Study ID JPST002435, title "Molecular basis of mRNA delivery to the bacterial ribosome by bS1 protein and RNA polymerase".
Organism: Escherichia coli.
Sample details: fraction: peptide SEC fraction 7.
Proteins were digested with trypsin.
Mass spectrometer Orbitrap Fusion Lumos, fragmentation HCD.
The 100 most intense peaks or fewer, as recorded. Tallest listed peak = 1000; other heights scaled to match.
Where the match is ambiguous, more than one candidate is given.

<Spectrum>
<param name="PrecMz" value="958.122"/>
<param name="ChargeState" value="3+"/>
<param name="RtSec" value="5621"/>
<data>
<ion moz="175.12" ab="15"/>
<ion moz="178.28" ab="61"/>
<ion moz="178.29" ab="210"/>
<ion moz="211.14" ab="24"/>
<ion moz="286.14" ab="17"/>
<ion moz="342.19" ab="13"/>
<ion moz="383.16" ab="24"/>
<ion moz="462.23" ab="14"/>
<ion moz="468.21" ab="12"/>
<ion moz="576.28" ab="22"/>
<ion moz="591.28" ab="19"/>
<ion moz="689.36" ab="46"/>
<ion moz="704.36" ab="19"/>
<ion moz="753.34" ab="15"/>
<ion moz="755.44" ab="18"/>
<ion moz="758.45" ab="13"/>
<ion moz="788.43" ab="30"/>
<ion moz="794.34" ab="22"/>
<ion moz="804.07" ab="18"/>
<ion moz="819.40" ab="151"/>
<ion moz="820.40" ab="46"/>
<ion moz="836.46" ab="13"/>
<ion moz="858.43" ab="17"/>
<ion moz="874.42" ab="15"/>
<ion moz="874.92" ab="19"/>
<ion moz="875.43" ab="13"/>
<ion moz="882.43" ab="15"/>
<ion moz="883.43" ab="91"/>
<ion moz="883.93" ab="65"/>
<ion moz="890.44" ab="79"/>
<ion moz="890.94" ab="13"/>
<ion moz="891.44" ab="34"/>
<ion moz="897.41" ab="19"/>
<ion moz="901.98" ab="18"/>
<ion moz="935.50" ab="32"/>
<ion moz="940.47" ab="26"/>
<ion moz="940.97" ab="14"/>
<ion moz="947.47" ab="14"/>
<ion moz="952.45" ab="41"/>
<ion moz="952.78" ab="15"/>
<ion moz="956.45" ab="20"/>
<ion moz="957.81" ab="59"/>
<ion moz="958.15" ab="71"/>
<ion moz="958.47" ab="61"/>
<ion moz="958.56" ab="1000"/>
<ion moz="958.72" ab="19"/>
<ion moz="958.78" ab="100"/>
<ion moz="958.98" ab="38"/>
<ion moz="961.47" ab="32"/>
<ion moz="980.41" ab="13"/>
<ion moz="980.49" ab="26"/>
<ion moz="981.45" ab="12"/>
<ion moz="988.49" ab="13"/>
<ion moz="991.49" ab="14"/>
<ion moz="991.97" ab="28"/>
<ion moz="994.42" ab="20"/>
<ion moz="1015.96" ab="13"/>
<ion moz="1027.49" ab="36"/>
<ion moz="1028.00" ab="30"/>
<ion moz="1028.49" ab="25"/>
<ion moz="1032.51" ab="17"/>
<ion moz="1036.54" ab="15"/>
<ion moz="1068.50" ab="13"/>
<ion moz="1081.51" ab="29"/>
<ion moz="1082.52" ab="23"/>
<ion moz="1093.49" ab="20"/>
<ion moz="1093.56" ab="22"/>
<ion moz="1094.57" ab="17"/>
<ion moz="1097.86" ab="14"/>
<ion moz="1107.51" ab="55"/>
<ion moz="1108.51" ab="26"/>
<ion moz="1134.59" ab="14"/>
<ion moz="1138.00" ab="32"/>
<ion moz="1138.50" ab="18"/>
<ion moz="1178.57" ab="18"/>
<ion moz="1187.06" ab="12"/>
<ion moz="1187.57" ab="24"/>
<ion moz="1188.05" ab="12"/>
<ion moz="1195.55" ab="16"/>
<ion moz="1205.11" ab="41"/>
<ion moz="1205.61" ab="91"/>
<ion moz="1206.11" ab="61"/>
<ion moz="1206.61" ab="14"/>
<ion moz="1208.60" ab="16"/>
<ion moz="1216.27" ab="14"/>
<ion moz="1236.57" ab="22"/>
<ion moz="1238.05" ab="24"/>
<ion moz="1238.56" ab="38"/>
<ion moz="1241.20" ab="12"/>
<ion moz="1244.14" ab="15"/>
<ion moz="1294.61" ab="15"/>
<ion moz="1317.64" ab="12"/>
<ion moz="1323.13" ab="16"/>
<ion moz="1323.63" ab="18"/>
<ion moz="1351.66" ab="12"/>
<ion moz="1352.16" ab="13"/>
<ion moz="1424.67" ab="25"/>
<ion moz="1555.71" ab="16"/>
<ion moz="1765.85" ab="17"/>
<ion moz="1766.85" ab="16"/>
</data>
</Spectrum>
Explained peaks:
175.12: y1
819.40: y9
890.44: y10
961.47: y11
1032.51: y12
1236.57: y14
956.45: b19++
991.97: b20++
1027.49: b21++
952.45: precursor-NH3+++
820.40: y9 iso1
891.44: y10 iso1
952.78: precursor-NH3+++ iso1
1028.00: b21++ iso1
1028.49: b21++ iso2
Match: GNPTVEAEVHLEGGFVGM[Oxidation]AAAPSGASTGSR [toss-up]
Observed mass: 2871.344 Da